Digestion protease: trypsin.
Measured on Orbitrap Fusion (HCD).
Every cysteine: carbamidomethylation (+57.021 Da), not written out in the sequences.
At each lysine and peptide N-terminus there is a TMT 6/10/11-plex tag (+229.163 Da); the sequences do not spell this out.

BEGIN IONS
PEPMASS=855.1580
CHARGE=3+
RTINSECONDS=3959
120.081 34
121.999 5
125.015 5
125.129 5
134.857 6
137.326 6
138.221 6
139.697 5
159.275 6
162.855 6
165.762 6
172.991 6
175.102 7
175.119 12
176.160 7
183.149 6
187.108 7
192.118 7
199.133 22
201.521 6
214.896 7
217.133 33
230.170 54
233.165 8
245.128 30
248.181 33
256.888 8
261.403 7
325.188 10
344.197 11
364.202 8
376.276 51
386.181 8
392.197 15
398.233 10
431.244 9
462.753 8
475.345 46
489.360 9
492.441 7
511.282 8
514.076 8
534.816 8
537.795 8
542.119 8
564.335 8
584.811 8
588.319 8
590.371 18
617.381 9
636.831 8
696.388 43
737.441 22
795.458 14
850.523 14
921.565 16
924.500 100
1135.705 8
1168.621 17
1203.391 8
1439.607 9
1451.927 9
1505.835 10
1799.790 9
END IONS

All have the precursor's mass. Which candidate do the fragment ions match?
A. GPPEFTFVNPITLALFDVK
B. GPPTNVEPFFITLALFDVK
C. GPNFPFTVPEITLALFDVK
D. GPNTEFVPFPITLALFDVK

(B)
How many b and y ions match? 7 for A, 10 for B, 7 for C and 7 for D.

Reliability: 99%
Peak assignments:
376.28  y1
475.35  y2
590.37  y3
737.44  y4
850.52  y5
921.57  y6
696.39  b5
795.46  b6
924.50  b7
1168.62  b9
564.34  b4-H2O
217.13  PF-CO internal
245.13  PF internal
392.20  PFF internal
120.08  immonium F
230.17  tag ion